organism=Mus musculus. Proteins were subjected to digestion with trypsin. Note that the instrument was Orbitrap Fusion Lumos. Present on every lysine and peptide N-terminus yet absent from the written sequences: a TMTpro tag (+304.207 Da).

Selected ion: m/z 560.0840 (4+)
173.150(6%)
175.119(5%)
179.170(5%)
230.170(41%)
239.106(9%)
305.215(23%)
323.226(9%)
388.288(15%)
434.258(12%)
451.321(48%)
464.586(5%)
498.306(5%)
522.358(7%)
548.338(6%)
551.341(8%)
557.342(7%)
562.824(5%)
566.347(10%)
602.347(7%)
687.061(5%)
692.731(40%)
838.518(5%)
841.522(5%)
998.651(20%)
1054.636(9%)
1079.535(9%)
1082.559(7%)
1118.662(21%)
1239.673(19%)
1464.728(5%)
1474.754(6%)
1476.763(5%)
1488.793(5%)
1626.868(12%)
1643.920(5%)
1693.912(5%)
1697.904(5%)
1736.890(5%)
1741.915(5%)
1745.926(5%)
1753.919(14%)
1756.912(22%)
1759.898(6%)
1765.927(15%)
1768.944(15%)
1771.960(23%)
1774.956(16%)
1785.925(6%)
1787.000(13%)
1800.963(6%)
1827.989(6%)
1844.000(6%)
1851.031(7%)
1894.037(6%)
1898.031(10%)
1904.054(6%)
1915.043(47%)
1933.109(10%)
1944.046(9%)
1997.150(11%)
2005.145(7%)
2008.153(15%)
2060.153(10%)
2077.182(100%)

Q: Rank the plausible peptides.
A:
* EKEEDKDK (prob. 99%)

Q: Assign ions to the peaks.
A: 305.215 [whole tag], 434.258 [b1], 451.321 [y1], 498.306 [b3 2+], 548.338 [y2-H2O], 557.342 [y4 2+], 562.824 [b4 2+], 566.347 [y2], 998.651 [y3], 1239.673 [b5], 1787.000 [b7]

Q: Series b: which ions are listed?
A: b1, b3, b4, b5 and b7.

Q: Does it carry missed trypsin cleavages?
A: Number missed: 2, directly after K2 and K6.

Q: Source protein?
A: 26S proteasome non-ATPase regulatory subunit 2 (Psmd2, Q8VDM4), residues 624 to 631.

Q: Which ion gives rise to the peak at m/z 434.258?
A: The signal at m/z 434.258 is annotated b1: the first residue (E), charge 1+.